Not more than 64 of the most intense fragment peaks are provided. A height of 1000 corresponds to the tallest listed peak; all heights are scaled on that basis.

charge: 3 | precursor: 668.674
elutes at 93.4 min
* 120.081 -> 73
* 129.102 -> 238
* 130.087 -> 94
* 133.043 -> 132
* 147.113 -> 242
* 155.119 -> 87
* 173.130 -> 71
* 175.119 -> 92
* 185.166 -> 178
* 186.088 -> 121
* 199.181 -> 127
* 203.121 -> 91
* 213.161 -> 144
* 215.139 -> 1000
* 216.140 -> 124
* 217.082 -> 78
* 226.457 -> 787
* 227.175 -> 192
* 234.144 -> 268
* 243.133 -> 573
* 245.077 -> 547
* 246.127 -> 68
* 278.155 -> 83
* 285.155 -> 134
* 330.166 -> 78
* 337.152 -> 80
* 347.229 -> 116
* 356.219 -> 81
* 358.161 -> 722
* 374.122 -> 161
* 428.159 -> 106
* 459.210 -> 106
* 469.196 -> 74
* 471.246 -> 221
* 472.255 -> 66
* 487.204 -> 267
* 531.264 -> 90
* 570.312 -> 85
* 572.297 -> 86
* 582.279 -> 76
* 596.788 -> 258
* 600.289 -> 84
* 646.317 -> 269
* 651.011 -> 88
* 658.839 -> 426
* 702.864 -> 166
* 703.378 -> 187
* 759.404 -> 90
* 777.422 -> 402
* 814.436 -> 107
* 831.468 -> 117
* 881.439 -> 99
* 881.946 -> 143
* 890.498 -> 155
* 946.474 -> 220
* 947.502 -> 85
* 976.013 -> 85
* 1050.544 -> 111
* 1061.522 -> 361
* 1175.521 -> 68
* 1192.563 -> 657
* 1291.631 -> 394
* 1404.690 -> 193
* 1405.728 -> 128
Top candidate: LEDEILVMDDQNNKLSK (confidence 90%)
Calculated monoisotopic mass: 2002.9881 Da
Backbone bonds with an ion: 11 of 16
Labelled peaks:
* 120.081 -> 73 [n/a]
* 129.102 -> 238 [y1-H2O+]
* 130.087 -> 94 [y1-NH3+]
* 133.043 -> 132 [n/a]
* 147.113 -> 242 [y1+]
* 155.119 -> 87 [n/a]
* 173.130 -> 71 [n/a]
* 175.119 -> 92 [n/a]
* 185.166 -> 178 [internal LV-CO]
* 186.088 -> 121 [n/a]
* 199.181 -> 127 [internal IL-CO]
* 203.121 -> 91 [n/a]
* 213.161 -> 144 [internal LV]
* 215.139 -> 1000 [a2+]
* 216.140 -> 124 [n/a]
* 217.082 -> 78 [internal ED-CO]
* 226.457 -> 787 [n/a]
* 227.175 -> 192 [internal IL]
* 234.144 -> 268 [y2+]
* 243.133 -> 573 [b2+]
* 245.077 -> 547 [internal ED]
* 246.127 -> 68 [n/a]
* 278.155 -> 83 [n/a]
* 285.155 -> 134 [n/a]
* 330.166 -> 78 [a3+]
* 337.152 -> 80 [n/a]
* 347.229 -> 116 [y3+]
* 356.219 -> 81 [internal EIL]
* 358.161 -> 722 [b3+]
* 374.122 -> 161 [internal EDE]
* 428.159 -> 106 [n/a]
* 459.210 -> 106 [a4+]
* 469.196 -> 74 [b4-H2O+]
* 471.246 -> 221 [internal DEIL]
* 472.255 -> 66 [n/a]
* 487.204 -> 267 [b4+]
* 531.264 -> 90 [y9++]
* 570.312 -> 85 [n/a]
* 572.297 -> 86 [a5+]
* 582.279 -> 76 [b5-H2O+]
* 596.788 -> 258 [y10++]
* 600.289 -> 84 [b5+]
* 646.317 -> 269 [y11++]
* 651.011 -> 88 [n/a]
* 658.839 -> 426 [n/a]
* 702.864 -> 166 [y12++]
* 703.378 -> 187 [n/a]
* 759.404 -> 90 [y13++]
* 777.422 -> 402 [n/a]
* 814.436 -> 107 [y7-NH3+]
* 831.468 -> 117 [y7+]
* 881.439 -> 99 [y15++]
* 881.946 -> 143 [y15++ iso1]
* 890.498 -> 155 [n/a]
* 946.474 -> 220 [n/a]
* 947.502 -> 85 [n/a]
* 976.013 -> 85 [n/a]
* 1050.544 -> 111 [n/a]
* 1061.522 -> 361 [y9+]
* 1175.521 -> 68 [n/a]
* 1192.563 -> 657 [y10+]
* 1291.631 -> 394 [y11+]
* 1404.690 -> 193 [n/a]
* 1405.728 -> 128 [n/a]

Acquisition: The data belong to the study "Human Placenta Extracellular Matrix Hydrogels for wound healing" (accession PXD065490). Species: Homo sapiens. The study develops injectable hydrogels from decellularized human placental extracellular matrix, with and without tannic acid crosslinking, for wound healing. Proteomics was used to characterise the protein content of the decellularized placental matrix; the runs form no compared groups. Recorded for this sample: material: decellularized placental extracellular matrix. The proteins had been digested by trypsin. Instrument used: Orbitrap Exploris 480.